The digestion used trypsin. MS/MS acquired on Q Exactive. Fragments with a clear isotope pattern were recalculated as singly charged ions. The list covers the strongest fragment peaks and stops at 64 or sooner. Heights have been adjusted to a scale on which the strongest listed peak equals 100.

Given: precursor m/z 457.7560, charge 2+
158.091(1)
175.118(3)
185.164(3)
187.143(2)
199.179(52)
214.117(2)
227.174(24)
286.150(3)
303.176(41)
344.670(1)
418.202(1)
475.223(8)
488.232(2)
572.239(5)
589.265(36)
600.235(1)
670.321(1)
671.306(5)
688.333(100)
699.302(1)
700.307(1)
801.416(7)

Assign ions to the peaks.
175.12	y1 +R
303.18	y2 +Q
418.20	y3 +D
475.22	y4 +G
589.27	y5 +N
688.33	y6 +V
344.67	y6^2
801.42	y7 +I
227.17	b2 +LI
158.09	y1-17
286.15	y2-17
572.24	y5-17
670.32	y6-18
671.31	y6-17
199.18	a2
214.12	int VN

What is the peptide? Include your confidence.
LIVNGDQR
ID confidence: 0.99
Alternatives: none

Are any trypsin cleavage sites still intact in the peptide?
Zero missed sites.